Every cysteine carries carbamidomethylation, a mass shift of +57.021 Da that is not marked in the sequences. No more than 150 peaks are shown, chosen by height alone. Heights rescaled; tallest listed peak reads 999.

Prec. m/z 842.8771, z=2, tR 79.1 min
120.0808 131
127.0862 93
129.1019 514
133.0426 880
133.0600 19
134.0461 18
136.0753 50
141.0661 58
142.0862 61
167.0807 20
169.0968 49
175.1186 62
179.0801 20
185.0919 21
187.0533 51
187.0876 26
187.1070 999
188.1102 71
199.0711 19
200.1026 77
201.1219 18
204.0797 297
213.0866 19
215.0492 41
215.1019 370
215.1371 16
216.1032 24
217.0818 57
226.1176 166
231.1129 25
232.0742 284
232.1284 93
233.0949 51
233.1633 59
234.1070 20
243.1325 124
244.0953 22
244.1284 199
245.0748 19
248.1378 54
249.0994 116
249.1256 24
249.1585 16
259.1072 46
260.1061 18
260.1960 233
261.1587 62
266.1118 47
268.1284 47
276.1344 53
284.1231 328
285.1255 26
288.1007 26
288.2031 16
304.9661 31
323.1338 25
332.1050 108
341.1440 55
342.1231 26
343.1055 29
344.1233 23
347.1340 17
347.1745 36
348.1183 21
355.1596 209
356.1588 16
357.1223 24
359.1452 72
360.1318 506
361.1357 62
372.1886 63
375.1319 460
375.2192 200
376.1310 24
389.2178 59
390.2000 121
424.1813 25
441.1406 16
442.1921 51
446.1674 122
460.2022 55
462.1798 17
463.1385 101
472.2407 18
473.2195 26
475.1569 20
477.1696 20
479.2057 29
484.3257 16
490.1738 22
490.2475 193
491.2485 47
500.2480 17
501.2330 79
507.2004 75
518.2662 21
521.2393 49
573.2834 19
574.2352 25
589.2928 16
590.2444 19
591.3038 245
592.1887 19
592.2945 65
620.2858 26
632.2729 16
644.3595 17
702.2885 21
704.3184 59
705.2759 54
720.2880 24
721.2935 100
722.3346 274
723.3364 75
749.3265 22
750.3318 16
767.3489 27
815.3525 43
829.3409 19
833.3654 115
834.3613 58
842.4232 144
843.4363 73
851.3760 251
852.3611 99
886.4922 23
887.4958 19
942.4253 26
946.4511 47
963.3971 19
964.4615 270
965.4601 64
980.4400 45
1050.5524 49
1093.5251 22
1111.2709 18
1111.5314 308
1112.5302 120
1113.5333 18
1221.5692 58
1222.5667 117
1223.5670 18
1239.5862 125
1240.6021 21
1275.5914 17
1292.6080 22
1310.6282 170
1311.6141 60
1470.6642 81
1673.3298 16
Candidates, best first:
1. DVCAQFLEMTDDKL - 0.99
PTMs: only the fixed ones
Chemical formula: C71H113N17O26S2
Calculated monoisotopic mass: 1683.7484 Da
Matched intensity: 68%
Source protein: WD repeat domain phosphoinositide-interacting protein 3 (Wdr45b, Q9CR39)
Organism: Mus musculus
Measured neutral mass: 1683.740 Da
Fragment annotation:
260.1960 → y2
375.2192 → y3
490.2475 → y4
591.3038 → y5
722.3346 → y6
851.3760 → y7
964.4615 → y8
1111.5314 → y9
1239.5862 → y10
1310.6282 → y11
1470.6642 → y12
215.1019 → b2
375.1319 → b3
446.1674 → b4
574.2352 → b5
721.2935 → b6
472.2407 → y4-H2O
473.2195 → y4-NH3
573.2834 → y5-H2O
704.3184 → y6-H2O
833.3654 → y7-H2O
946.4511 → y8-H2O
1093.5251 → y9-H2O
1221.5692 → y10-H2O
1222.5667 → y10-NH3
1292.6080 → y11-H2O
357.1223 → b3-H2O
187.1070 → a2
347.1340 → a3
199.0711 → TD-H2O internal
200.1026 → AQ internal
204.0797 → CA-CO internal
215.1371 → LE-CO internal
217.0818 → TD internal
232.0742 → CA internal
233.0949 → MT internal
233.1633 → FL-CO internal
243.1325 → LE internal
244.1284 → DK internal
248.1378 → QF-CO internal
260.1061 → VC internal
261.1587 → FL internal
276.1344 → QF internal
332.1050 → TDD internal
348.1183 → MTD internal
360.1318 → CAQ internal
372.1886 → FLE-H2O internal
389.2178 → QFL internal
390.2000 → FLE internal
460.2022 → TDDK internal
507.2004 → CAQF internal
521.2393 → FLEM internal
120.0808 → F immonium
133.0426 → C(cam) immonium
134.0461 → C(cam) immonium M+1
188.1102 → a2 M+1
216.1032 → b2 M+1
361.1357 → CAQ internal M+1
491.2485 → y4 M+1
723.3364 → y6 M+1
834.3613 → y7-H2O M+1
965.4601 → y8 M+1
1112.5302 → y9 M+1
1113.5333 → y9 M+2
1223.5670 → y10-NH3 M+1

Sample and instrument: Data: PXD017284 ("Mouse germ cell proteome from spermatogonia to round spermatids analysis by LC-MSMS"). Sampled organism(s): Mus musculus. The sample: material: male germ cells; fraction: fraction 1. Digested with trypsin. Fragmentation by HCD; spectra measured on Q Exactive HF.